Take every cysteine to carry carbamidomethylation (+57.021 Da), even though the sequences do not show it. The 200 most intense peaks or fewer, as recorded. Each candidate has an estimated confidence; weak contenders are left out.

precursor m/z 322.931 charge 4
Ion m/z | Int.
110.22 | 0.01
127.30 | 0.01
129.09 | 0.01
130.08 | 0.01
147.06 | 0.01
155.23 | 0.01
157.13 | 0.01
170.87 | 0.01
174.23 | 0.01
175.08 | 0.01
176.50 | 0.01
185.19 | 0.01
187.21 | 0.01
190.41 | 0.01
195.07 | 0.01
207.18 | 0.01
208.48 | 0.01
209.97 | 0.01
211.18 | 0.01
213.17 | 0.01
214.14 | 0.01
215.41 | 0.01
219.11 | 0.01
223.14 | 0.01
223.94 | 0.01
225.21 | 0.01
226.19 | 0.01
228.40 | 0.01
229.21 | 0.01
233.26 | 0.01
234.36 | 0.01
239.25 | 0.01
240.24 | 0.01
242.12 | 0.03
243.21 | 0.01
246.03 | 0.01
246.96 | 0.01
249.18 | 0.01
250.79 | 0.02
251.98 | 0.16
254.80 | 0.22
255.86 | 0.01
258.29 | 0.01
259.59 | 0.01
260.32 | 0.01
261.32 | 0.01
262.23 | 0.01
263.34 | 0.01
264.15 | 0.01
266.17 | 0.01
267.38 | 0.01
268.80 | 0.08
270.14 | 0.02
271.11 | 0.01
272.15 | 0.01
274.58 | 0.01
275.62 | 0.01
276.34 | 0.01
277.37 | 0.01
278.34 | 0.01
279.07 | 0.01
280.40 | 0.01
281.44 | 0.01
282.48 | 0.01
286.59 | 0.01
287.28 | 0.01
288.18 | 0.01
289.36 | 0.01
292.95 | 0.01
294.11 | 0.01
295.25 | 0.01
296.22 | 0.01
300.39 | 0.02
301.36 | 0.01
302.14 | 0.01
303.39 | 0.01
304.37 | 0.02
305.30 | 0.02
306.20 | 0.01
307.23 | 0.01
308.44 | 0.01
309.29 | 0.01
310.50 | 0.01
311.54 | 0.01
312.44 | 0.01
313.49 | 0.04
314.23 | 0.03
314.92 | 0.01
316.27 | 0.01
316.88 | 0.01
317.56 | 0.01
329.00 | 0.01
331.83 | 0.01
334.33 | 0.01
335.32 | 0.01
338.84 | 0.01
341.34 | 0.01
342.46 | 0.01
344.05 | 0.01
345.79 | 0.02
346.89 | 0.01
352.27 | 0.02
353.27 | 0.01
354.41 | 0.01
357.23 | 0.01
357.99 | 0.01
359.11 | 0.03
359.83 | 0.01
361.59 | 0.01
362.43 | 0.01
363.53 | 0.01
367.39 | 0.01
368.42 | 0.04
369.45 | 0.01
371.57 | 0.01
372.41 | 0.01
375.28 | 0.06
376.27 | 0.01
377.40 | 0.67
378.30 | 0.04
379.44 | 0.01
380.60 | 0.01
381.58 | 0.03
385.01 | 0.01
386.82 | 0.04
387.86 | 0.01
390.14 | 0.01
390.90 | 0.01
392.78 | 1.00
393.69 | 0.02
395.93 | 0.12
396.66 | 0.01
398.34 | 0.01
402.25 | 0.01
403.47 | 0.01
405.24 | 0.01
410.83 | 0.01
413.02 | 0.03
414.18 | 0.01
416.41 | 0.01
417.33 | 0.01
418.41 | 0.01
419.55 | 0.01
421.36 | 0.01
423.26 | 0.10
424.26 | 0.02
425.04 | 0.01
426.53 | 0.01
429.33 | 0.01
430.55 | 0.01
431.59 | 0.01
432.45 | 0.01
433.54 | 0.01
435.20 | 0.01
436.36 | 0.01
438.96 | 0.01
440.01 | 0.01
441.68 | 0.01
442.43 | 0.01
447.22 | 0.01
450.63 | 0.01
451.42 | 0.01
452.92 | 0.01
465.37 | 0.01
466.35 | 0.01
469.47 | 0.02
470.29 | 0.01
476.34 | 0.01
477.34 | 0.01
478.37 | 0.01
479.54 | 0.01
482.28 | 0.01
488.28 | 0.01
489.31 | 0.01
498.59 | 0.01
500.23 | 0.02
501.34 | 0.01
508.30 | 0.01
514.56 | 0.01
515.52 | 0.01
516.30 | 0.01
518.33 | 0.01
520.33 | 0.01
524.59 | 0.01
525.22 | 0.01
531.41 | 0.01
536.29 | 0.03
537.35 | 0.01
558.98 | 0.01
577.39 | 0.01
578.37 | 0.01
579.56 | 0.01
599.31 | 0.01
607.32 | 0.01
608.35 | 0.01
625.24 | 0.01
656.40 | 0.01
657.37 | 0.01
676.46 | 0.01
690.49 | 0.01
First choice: ITHLAPGVSHEK
Confidence in the match: 0.99
Molecular formula: C57H93N17O17 | Matched intensity: 56% | Bond coverage: 5 of 11 | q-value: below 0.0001 | Observed mass: 1287.695 Da | Order not shown by the fragments: T2-H3, L4-A5, P6-G7, S9-K12
Marked peaks: 500.23 -> y4 | 377.40 -> y7(2+) | 251.98 -> y7(3+) | 469.47 -> y9(2+) | 392.78 -> y11(3+) | 352.27 -> b3 | 536.29 -> b5 | 268.80 -> b5(2+) | 345.79 -> b7(2+) | 353.27 -> b3+i | 501.34 -> y4+i | 537.35 -> b5+i

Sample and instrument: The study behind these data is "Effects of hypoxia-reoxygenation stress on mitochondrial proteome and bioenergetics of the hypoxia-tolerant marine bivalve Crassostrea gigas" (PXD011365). The sample material stems from Magallana gigas. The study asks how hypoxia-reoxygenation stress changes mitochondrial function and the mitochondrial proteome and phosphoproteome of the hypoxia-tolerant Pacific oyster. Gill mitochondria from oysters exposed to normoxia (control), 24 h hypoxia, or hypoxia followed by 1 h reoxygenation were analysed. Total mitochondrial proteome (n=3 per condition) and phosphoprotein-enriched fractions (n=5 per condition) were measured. Conditions of this sample: material: gill mitochondria; extract: phosphoprotein-enriched mitochondrial proteins. Digestion of the proteins employed trypsin. Expect fragment mass errors of up to 0.5 m/z.